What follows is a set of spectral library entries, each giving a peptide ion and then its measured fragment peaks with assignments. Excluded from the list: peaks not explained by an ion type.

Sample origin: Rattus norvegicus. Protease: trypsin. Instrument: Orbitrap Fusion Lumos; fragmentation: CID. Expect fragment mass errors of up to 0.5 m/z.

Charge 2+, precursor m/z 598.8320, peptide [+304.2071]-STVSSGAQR
-----
• 175.20: 9 <y1>
• 286.13: 11 <y2-NH3>
• 303.13: 3 <y2>
• 357.18: 4 <y3-NH3>
• 374.33: 4 <y3>
• 392.20: 20 <b1>
• 403.33: 16 <y8^2>
• 431.29: 9 <y4>
• 493.28: 17 <b2>
• 501.24: 5 <y5-NH3>
• 518.30: 5 <y5>
• 564.35: 7 <a3>
• 574.38: 23 <b3-H2O>
• 575.55: 8 <b3-H2O iso1>
• 589.95: 100 <precursor-H2O^2>
• 592.54: 30 <b3>
• 605.30: 14 <y6>
• 679.35: 22 <b4>
• 680.41: 3 <b4 iso1>
• 704.32: 17 <y7>
• 748.42: 7 <b5-H2O>
• 766.43: 16 <b5>
• 787.41: 4 <y8-H2O>
• 805.40: 38 <y8>
• 806.28: 7 <y8 iso1>
• 823.42: 16 <b6>
• 894.46: 49 <b7>
• 895.45: 5 <b7 iso1>
• 994.54: 4 <a8>
• 1022.53: 43 <b8>
• 1023.51: 10 <b8 iso1>
-----
Assignment confidence: 99%

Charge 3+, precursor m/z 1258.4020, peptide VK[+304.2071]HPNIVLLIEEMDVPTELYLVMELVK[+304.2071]
-----
• 451.31: 61 <y1>
• 550.40: 29 <y2>
• 781.15: 10 <b11^2>
• 821.60: 48 <y11^2>
• 845.60: 26 <b12^2>
• 919.77: 12 <y13^2>
• 993.76: 15 <b6>
• 1042.81: 10 <y15^2>
• 1106.94: 19 <y16^2>
• 1318.83: 25 <b9>
• 1390.83: 35 <y21^2>
• 1555.71: 18 <b24^2>
• 1560.81: 10 <b11>
• 1612.26: 62 <b25^2>
• 1662.06: 100 <b26^2>
-----
Assignment confidence: 90%